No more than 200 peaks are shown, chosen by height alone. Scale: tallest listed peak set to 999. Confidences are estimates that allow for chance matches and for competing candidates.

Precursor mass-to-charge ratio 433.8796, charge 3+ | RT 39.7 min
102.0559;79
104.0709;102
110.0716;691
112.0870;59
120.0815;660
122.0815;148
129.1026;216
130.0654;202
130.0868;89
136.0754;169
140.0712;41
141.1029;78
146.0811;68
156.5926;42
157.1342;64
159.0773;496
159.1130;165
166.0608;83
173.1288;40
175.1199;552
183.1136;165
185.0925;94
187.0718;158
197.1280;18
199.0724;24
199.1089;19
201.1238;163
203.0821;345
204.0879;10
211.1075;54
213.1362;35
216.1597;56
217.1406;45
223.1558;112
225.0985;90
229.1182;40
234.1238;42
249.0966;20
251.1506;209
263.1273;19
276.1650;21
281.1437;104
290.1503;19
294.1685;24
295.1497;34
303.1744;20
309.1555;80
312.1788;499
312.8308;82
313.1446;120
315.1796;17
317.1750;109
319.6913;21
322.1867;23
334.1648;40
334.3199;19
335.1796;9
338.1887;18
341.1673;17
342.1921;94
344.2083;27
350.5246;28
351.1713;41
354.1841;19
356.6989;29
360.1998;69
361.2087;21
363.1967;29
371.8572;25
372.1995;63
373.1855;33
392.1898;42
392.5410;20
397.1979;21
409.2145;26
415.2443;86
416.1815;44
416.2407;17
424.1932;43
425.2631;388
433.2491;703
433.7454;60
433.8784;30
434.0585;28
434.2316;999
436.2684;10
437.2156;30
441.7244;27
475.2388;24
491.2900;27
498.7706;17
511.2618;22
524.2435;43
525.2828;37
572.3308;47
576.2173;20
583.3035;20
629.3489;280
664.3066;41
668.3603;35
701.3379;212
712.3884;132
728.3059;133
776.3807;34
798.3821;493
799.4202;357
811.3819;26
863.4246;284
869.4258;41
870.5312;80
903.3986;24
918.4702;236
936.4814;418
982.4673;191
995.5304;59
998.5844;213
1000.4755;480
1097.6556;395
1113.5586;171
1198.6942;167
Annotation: y1 (175.1199); y2 (312.1788); y2^2 (156.5926); y3 (425.2631); y3^2 (213.1362); y4 (572.3308); y5 (629.3489); y5^2 (315.1796); y6 (776.3807); y7 (863.4246); y8 (1000.4755); y8^3 (334.1648); y9 (1113.5586); y9^3 (371.8572); b2 (187.0718); b4 (437.2156); b5 (524.2435); b7 (728.3059); y2-H2O (294.1685); y2-NH3 (295.1497); y6-CH4SO (712.3884); y7-CH4SO (799.4202); y8-CH4SO (936.4814); y8-H2O (982.4673); b7-CH4SO (664.3066); a2 (159.0773); precursor^3 (433.8784); int(IH-CO) (223.1558); int(HS) (225.0985); int(IH) (251.1506); int(AIH) (322.1867); Imm-H (110.0716); Imm-R-NH3 (112.0870); Imm-F (120.0815)
Rank 1: DAIHSM(+15.99)GFIHR (prob. 99%)
PTMs: oxidation on M6
Calculated mass: 1298.6190 Da
Mass error: -1.6 ppm
Bonds covered: 9 of 10
From protein: Rho-associated protein kinase 1 (ROCK1, Q13464)
Residues: 187-197
Protein's organism: Homo sapiens
Precursor neutral mass: 1298.617 Da

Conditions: The material is from Homo sapiens. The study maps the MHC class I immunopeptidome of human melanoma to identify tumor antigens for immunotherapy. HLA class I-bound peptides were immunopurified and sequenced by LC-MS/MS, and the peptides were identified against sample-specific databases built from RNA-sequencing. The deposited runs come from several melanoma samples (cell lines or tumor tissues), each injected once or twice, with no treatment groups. The sample: extract: MHC class I immunoprecipitated peptides. Digestion protocol: none (no protease). These spectra were measured on orbitrap.